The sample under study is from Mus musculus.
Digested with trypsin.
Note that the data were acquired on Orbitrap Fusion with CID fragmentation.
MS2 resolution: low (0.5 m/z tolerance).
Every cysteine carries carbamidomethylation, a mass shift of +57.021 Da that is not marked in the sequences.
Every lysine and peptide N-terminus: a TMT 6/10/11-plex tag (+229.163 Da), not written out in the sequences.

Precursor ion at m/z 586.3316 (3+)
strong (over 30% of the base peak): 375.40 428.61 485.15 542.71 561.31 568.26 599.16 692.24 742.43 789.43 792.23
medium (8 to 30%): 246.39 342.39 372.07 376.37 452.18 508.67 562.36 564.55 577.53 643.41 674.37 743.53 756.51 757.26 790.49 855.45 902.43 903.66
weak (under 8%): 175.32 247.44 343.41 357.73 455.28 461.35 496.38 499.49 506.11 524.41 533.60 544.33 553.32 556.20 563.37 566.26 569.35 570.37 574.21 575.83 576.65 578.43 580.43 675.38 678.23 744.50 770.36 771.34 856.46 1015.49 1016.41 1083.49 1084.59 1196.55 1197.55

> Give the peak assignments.
175.32: y_1 +R; 246.39: y_2 +A; 375.40: y_3 +E; 561.31: y_4 +W; 674.37: y_5 +L; 789.43: y_6 +D; 902.43: y_7 +L; 452.18: y_7++; 1015.49: y_8 +I; 508.67: y_8++; 643.41: b_5; 742.43: b_6 +V; 372.07: b_6++; 855.45: b_7 +I; 428.61: b_7++; 1083.49: b_9 +LD; 542.71: b_9++; 1196.55: b_10 +L; 599.16: b_10++; 692.24: b_11++ +W; 756.51: b_12++ +E; 792.23: b_13++ +A; 544.33: y_4-NH3; 771.34: y_6-H2O; 577.53: y_10-H2O++; 568.26: b_4-H2O; 485.15: b_8++ or b_3; 376.37: y_3 isotope; 562.36: y_4 isotope; 569.35: b_4-H2O isotope; 675.38: y_5 isotope; 743.53: b_6 isotope; 790.49: y_6 isotope; 856.46: b_7 isotope; 1016.41: y_8 isotope; 1084.59: b_9 isotope; 1197.55: b_10 isotope

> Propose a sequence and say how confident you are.
#1 ASPTGVILDLWEAR (confident, 99%)

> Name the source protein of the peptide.
Netrin receptor UNC5B (Unc5b, Q8K1S3), residues 900 to 913.

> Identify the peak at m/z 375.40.
Identity of m/z 375.40: y_3 - the last 3 residues (EAR), charge 1+.